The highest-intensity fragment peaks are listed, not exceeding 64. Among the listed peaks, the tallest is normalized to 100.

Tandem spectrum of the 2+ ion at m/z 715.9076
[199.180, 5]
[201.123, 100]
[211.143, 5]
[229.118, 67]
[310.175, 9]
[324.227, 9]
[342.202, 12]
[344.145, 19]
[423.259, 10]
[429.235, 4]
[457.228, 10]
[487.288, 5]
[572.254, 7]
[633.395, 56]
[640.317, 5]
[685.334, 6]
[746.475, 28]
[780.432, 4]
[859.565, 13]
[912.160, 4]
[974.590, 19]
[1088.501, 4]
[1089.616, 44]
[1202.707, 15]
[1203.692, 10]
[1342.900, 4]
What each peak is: y(2) at 310.175, y(3) at 423.259, y(5) at 633.395, y(6) at 746.475, y(7) at 859.565, y(8) at 974.590, y(9) at 1089.616, y(10) at 1202.707, b(2) at 229.118, b(3) at 342.202, b(4) at 457.228, b(5) at 572.254, b(6) at 685.334, a(2) at 201.123, a(4) at 429.235, LP internal at 211.143, ILP internal at 324.227, LDD internal at 344.145, PLLY internal at 487.288
Top candidate: DLLDDILPLLYK (prob. 99%)
Chemical formula: C68H111N13O20 | Explained intensity: 92% | Cleavages seen: 8 of 11 | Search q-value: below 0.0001 | Observed mass: 1429.801 Da | Order not fixed by the main ion series: D1-L2, P8-L9, Y11-K12

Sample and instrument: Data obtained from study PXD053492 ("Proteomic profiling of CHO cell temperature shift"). The biological material was derived from Cricetulus griseus. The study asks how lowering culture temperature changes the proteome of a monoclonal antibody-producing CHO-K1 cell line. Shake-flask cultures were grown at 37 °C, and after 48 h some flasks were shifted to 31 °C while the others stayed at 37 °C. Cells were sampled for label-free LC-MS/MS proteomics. Conditions of this sample: strain: CHO-K1 (monoclonal antibody producing); material: cells; medium: SFM-II; treatment: temperature shift to 31 °C. Protease: trypsin. Instrument: Orbitrap Eclipse (fragmentation by HCD).